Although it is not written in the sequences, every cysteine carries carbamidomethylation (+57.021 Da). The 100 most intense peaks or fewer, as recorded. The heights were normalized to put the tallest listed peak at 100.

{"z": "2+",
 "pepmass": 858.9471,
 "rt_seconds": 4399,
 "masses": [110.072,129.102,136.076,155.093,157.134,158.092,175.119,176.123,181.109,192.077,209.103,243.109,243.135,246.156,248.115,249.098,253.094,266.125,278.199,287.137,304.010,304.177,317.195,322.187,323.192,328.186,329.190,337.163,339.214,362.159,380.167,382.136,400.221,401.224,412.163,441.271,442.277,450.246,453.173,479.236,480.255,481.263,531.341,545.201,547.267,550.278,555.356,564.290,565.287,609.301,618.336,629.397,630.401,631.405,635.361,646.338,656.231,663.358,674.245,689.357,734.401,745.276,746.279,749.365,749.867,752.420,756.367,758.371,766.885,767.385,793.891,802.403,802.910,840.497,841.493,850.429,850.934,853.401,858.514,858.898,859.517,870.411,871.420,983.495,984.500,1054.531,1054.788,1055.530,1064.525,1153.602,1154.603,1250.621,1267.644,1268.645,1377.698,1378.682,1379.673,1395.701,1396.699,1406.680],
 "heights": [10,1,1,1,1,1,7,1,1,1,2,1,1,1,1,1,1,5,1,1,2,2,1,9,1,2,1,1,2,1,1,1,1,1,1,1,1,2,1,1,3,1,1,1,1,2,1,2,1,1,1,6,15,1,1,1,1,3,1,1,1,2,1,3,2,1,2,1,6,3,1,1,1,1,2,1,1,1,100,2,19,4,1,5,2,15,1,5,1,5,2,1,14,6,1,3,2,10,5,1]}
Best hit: IAHQNVALNFEYAAR
Match probability: 99%
Runners-up: nothing close
Chemical formula: C77H117N23O22
Explained intensity: 46%
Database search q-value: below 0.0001
From protein: Efflux transporter, RND family, MFP subunit (ttgA, A0AAI8QGT8)
Protein positions: 41-55
Species: Helicobacter cinaedi
Precursor neutral mass: 1715.880 Da
Peak identities:
y1	175.119
y2	246.156
y3	317.195
y4	480.255
y5	609.301
y6	756.367
y7	870.411
y8	983.495
y9	1054.531
y10	1153.602
y11	1267.644
y12	1395.701
y13 2+	766.885
y14 2+	802.403
b3	322.187
b4	450.246
b5	564.290
b6	663.358
b7	734.401
y1-NH3	158.092
y11-NH3	1250.621
y12-H2O	1377.698
y12-NH3	1378.682
y13-NH3 2+	758.371
y14-NH3 2+	793.891
b3-H2O	304.177
b5-NH3	547.267
b6-NH3	646.338
a2	157.134
a6	635.361
precursor-NH3 2+	850.429
internal AH-CO	181.109
internal AH	209.103
internal QN	243.109
internal HQ	266.125
internal AHQ	337.163
internal HQN	380.167
internal HQNV	479.236
H immonium	110.072
Y immonium	136.076
y1 iso1	176.123
b3 iso1	323.192
y4 iso1	481.263
y13 2+ iso1	767.385
y14 2+ iso1	802.910
precursor-NH3 2+ iso1	850.934
y7 iso1	871.420
y8 iso1	984.500
y9 iso1	1055.530
y10 iso1	1154.603
y11 iso1	1268.645
y12 iso1	1396.699

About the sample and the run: Organism of origin: Helicobacter cinaedi CCUG 18818 = ATCC BAA-847. Sample conditions: strain: ATCC BAA-847. Cleaved with trypsin. The measurements were made on Q Exactive HF.